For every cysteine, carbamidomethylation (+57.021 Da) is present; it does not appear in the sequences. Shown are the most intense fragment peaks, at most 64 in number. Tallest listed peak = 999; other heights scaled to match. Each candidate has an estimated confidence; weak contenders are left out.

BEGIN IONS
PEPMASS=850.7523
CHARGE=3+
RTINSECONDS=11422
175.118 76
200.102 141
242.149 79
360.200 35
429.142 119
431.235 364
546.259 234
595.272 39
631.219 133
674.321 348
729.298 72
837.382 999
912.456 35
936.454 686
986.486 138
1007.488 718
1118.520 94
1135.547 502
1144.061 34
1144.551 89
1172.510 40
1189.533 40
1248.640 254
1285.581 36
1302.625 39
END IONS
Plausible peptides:
1. QAMDMAVNKEAILQAVYQDAGQR | 99%
Modified residues: none; Formula: C107H176N32O36S2; Matched intensity: 94%; Backbone bonds with an ion: 12 of 22; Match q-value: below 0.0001; Source protein: Dipeptide ABC transporter-periplasmic binding protein (dppA-II, Q88PG6); Position in protein: 307-329; Organism: Pseudomonas putida; Order taken from the database: Q1-A2, M3-A11, G21-Q22
Assigned peaks: y1 at 175.118, y3 at 360.200, y4 at 431.235, y5 at 546.259, y6 at 674.321, y7 at 837.382, y8 at 936.454, y9 at 1007.488, y10 at 1135.547, y11 at 1248.640, b2 at 200.102, b11 at 1189.533, b11^2 at 595.272, b12 at 1302.625, y10-NH3 at 1118.520, b4-NH3 at 429.142, b6-NH3 at 631.219, b7-H2O at 729.298, b11-NH3 at 1172.510, b12-NH3 at 1285.581, int(LQ) at 242.149

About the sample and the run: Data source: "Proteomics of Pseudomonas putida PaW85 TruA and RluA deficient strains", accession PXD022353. Source organism: Pseudomonas putida KT2440. Sample conditions: strain: PaW85 (KT2440 isogenic); material: whole cells; genotype: truA deletion; medium: M9 glucose + casamino acids; time: mid-log phase. Proteolysis was carried out with trypsin. The peptides were measured on LTQ Orbitrap XL.